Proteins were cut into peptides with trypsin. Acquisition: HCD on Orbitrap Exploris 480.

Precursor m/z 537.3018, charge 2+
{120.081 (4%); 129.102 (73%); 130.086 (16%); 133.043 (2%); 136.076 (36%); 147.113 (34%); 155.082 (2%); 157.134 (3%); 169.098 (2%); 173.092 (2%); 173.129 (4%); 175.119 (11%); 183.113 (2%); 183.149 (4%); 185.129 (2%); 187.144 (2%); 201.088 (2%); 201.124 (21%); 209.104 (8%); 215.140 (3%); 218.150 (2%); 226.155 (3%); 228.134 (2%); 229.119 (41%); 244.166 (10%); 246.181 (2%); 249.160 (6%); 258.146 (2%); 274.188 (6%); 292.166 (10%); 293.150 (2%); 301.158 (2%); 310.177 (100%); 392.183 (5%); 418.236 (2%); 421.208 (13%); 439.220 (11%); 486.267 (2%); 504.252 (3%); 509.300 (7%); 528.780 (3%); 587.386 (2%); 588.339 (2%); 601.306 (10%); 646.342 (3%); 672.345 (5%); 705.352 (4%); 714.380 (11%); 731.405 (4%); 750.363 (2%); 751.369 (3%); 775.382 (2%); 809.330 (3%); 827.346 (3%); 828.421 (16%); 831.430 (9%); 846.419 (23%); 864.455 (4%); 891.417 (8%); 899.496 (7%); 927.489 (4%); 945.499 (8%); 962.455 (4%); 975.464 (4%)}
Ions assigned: y1 175.119, y4 418.236, y7 731.405, y8 846.419, y9 945.499, b9 899.496, y7-NH3 714.380, y8-H2O 828.421, y9-H2O 927.489, precursor-NH3(2+) 528.780
First choice: KVDAEIAATR
Probability correct: 0.90
Modified residues: none
Formula: C45H80N14O16
Calculated monoisotopic mass: 1072.5877 Da
Bonds covered: 5 of 9
Neutral mass: 1072.589 Da
Stretches of unproven order: A4-I6, A7-T9